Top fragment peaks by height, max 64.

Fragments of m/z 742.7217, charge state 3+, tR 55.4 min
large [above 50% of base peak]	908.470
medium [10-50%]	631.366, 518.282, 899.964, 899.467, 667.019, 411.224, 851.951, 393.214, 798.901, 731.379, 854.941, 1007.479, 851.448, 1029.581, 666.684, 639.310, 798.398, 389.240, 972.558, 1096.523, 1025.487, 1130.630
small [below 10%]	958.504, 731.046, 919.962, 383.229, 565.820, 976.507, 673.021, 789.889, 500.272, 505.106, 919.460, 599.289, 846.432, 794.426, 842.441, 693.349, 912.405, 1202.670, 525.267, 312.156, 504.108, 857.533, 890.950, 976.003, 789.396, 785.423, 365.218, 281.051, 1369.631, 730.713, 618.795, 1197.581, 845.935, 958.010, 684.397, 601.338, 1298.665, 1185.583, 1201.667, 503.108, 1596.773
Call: [-17.0265]-QVTVNNGDTIATGDLLIEIEK [0.99]
Modified residues: cyclisation to pyroglutamate on the N-terminus
Calculated monoisotopic mass: 2225.1427 Da
Precursor error: +0.3 ppm
Intensity explained: 67%
Backbone bonds with an ion: 13 of 20
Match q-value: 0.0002
From protein: Pyruvate carboxylase (pycA, A0A0H3JRU9)
Location: 1127-1147
Organism: Staphylococcus aureus
Observed mass: 2225.143 Da
Identified fragments: y17++ 908.470, y5 631.366, y4 518.282, y17-NH3++ 899.964, y17-H2O++ 899.467, b4 411.224, y16++ isotope 851.951, b4-H2O 393.214, b10-H2O 1007.479, y16++ 851.448, y9 1029.581, b6 639.310, y3 389.240, y8 972.558, b11 1096.523, b10 1025.487, y10 1130.630, a4 383.229, y10++ 565.820, y4-H2O 500.272, y15++ 794.426, y16-H2O++ 842.441, b9 912.405, b5 525.267, b3 312.156, y7 857.533, y15-H2O++ 785.423, b14 1369.631, b12 1197.581, y18++ 958.010, y11++ 601.338, y11 1201.667

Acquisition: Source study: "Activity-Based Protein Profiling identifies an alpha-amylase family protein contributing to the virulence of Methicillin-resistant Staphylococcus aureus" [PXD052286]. Species of origin: Staphylococcus aureus. The sample: strain: USA300 JE2; material: cells; medium: tryptic soy agar with 100 mM MgCl2; time: 24 h growth; extract: streptavidin enrichment of probe-labelled proteins. Digestion protease: trypsin. MS2 spectra: CID, acquired on LTQ Orbitrap.